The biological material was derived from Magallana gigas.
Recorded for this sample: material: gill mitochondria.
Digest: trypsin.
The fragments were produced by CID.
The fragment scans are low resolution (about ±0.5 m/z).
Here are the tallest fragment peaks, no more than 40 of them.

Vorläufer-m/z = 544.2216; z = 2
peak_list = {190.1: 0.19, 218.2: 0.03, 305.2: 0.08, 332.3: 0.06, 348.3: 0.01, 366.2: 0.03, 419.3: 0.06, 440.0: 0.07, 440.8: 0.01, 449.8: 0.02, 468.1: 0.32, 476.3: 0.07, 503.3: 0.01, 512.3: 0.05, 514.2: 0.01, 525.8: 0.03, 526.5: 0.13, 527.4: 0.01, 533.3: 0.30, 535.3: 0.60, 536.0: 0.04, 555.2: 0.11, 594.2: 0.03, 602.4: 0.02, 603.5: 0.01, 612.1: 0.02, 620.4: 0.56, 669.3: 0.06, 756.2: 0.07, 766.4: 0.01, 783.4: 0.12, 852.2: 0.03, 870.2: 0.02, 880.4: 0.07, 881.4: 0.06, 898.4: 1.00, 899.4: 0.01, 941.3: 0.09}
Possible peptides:
1. [+42.0106]-M[+15.9949]DYSGGSNAK: high, 99%
Molecular formula: C43H66N12O19S
Calculated mass: 1086.4288 Da
Precursor mass error: -0.1 ppm
Bond coverage: 9 of 9
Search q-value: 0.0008
Protein's organism: Magallana gigas
Order not fixed by the main ion series: none
Interpreted peaks: 218.2 is y2; 332.3 is y3; 419.3 is y4; 476.3 is y5; 533.3 is y6; 620.4 is y7; 783.4 is y8; 898.4 is y9; 449.8 is y9++; 190.1 is b1; 305.2 is b2; 468.1 is b3; 555.2 is b4; 669.3 is b6; 756.2 is b7; 870.2 is b8; 941.3 is b9; 602.4 is y7-H2O; 880.4 is y9-H2O; 594.2 is b5-H2O; 535.3 is precursor-H2O++; 899.4 is y9 M+1